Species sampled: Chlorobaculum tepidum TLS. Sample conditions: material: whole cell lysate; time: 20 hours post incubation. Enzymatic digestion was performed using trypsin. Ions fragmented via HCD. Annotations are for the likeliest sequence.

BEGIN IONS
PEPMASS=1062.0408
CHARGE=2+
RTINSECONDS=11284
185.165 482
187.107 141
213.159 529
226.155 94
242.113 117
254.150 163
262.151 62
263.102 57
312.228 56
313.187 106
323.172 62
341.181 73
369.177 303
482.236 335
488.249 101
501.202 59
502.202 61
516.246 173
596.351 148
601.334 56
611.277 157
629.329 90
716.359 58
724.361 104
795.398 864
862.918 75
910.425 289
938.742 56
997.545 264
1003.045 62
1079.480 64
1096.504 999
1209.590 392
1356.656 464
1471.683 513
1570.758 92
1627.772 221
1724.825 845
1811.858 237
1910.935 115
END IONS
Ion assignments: 185.165 a2, 187.107 int. VS, 213.159 b2, 242.113 int. SPG, 254.150 int. PGV, 262.151 y2, 263.102 int. DF, 312.228 b3, 341.181 int. VSPG, 369.177 int. PGVD, 482.236 y4, 516.246 int. PGVDF, 611.277 y5, 629.329 int. PGVDFI, 724.361 y6, 795.398 y7, 862.918 y15^2+, 910.425 y8, 1079.480 y9-NH3, 1096.504 y9, 1209.590 y10, 1356.656 y11, 1471.683 y12, 1570.758 y13, 1627.772 y14, 1724.825 y15, 1811.858 y16, 1910.935 y17
ID: LVVSPGVDFIWDAIEGYSR, near certain
Theoretical neutral mass: 2122.0735 Da | Matched intensity: 88% | From protein: Sulfide dehydrogenase, flavoprotein subunit (fccB-1, Q8KDN1) | Location: 135-153 | Protein's organism: Chlorobaculum tepidum | Stretches of unproven order: L1-V2, G16-Y17, S18-R19